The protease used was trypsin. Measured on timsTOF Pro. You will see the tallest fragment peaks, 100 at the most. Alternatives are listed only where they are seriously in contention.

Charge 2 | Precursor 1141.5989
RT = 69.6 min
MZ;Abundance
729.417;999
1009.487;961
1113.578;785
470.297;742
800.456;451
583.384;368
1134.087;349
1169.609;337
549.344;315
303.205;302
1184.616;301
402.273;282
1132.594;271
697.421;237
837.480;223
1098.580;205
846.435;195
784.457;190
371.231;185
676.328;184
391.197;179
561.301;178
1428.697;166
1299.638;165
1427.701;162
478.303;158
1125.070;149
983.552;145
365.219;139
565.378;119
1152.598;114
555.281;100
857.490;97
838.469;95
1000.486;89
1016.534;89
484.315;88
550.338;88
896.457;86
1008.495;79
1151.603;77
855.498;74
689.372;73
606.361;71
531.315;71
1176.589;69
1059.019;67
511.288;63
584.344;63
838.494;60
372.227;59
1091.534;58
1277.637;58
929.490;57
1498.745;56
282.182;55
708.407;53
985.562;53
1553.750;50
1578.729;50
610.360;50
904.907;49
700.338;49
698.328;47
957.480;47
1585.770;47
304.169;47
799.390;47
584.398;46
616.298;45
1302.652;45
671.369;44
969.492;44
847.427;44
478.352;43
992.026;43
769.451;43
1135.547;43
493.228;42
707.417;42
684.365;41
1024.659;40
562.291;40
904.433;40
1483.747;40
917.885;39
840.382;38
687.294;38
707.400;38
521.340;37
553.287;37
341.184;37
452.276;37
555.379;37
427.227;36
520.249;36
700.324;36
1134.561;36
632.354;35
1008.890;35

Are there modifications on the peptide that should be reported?
No.

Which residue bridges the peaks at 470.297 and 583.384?
The peaks are 113.087 apart, matching leucine or isoleucine (L/I) with residue mass 113.084.

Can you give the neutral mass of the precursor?
The expression (m/z − 1.00728) × 2 evaluates to 2281.183 Da.

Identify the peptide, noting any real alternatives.
SLVAVINSAQDAPSEAPTEVGVK (confidence 0.99)

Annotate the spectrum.
303.205 y3, 402.273 y4, 531.315 y5, 632.354 y6, 729.417 y7, 800.456 y8, 929.490 y9, 1016.534 y10, 1113.578 y11, 1184.616 y12, 1299.638 y13, 1427.701 y14, 1498.745 y15, 1585.770 y16, 371.231 b4, 470.297 b5, 583.384 b6, 697.421 b7, 784.457 b8, 855.498 b9, 983.552 b10, 1098.580 b11, 1169.609 b12, 1553.750 b16, 282.182 b3-H2O, 565.378 b6-H2O, 837.480 b9-H2O, 838.469 b9-NH3, 1151.603 b12-H2O, 1152.598 b12-NH3, 1132.594 parent-H2O++, 1428.697 y14 isotope

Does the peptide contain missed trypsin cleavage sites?
There are none.

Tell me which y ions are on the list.
y3, y4, y5, y6, y7, y8, y9, y10, y11, y12, y13, y14, y15 and y16.

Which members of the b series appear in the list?
b4, b5, b6, b7, b8, b9, b10, b11, b12 and b16.

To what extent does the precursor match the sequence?
Calculated m/z: 1141.5974; error: +1.4 ppm.